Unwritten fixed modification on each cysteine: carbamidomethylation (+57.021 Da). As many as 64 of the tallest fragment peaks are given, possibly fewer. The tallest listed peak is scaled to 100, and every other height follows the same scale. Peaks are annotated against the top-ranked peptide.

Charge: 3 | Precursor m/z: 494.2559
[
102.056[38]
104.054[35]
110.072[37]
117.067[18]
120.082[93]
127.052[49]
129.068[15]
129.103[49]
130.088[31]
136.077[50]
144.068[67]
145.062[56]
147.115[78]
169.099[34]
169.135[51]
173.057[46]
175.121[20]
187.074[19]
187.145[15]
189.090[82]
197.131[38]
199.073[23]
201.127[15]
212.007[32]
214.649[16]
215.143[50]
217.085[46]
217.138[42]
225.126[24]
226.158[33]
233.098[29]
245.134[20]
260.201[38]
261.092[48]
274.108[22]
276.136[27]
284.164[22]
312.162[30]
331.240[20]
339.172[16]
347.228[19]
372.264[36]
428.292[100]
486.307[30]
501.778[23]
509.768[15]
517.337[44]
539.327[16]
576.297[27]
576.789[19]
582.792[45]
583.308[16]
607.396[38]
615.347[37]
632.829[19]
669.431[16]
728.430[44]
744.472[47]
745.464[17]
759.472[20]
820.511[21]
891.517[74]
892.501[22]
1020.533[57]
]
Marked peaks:
y1 +K 147.115
y3 +PK 372.264
y4 +N 486.307
y5 +E 615.347
y6 +L 728.430
y7 +Y 891.517
y8 +E 1020.533
y9 2+ +M 576.297
y10 2+ +L 632.829
b2 +DT 217.085
y1-H2O 129.103
y1-NH3 130.088
y8-H2O 2+ 501.778
b2-H2O 199.073
b3-H2O 312.162
a2 189.090
imm. E 102.056
imm. M 104.054
imm. Y 136.077
First choice: DTLMEYLENPKK
Match confidence: near certain
Share of listed intensity explained: 35% | Bonds covered: 9 of 11 | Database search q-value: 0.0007 | Taxon: Homo sapiens | Observed mass: 1479.746 Da | Cleavage: one end was not made by the enzyme

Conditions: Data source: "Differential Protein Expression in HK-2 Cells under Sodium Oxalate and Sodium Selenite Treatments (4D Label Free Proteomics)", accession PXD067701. The sample derives from Homo sapiens. Experimental condition: strain: HK-2; material: cells. Protease for the digest: trypsin. Acquisition details: instrument Q Exactive, fragmentation HCD.